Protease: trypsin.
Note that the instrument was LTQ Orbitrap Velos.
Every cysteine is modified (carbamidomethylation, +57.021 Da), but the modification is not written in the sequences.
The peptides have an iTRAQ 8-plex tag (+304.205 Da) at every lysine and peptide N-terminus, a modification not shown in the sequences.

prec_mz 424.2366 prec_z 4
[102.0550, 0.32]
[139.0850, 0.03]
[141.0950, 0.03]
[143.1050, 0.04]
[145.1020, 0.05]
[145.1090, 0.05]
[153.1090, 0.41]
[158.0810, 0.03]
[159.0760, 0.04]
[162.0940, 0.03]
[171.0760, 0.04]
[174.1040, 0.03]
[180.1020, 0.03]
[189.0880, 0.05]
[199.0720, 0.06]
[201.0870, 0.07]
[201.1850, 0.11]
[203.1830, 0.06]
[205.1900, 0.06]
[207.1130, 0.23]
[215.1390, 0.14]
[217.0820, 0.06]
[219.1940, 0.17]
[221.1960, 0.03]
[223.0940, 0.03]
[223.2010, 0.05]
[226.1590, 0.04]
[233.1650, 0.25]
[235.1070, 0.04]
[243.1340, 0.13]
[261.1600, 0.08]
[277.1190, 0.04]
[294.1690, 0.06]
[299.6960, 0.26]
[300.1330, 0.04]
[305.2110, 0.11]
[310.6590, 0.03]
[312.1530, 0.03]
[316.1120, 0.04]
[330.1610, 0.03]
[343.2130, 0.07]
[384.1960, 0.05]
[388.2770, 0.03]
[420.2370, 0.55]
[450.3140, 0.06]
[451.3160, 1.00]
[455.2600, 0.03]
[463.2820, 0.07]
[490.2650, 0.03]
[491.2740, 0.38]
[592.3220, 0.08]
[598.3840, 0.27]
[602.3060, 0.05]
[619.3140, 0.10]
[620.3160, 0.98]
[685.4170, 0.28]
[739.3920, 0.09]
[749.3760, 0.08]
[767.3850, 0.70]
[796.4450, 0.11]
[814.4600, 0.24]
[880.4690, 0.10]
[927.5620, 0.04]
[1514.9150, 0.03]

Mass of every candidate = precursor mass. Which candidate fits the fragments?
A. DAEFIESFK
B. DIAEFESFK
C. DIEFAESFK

The peptide is DAEFIESFK (A). Counting the matched b and y ions gives 12 for A, 9 for B and 9 for C.

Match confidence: 99%
Peak annotations: 102.0550 -> Imm-E | 189.0880 -> int(ES-28) | 199.0720 -> int(ES-18) | 201.0870 -> int(AE) | 207.1130 -> int(SF-28) | 215.1390 -> int(IE-28) | 217.0820 -> int(ES) | 226.1590 -> y1(2+) | 233.1650 -> int(FI-28) | 235.1070 -> int(SF) | 243.1340 -> int(IE) | 261.1600 -> int(FI) | 277.1190 -> int(EF) | 299.6960 -> y2(2+) | 305.2110 -> cleaved tag | 343.2130 -> y3(2+) | 420.2370 -> b1 | 451.3160 -> y1 | 463.2820 -> a2 | 491.2740 -> b2 | 592.3220 -> a3 | 598.3840 -> y2 | 602.3060 -> b3-18 | 620.3160 -> b3 | 685.4170 -> y3 | 739.3920 -> a4 | 749.3760 -> b4-18 | 767.3850 -> b4 | 796.4450 -> y4-18 | 814.4600 -> y4 | 880.4690 -> b5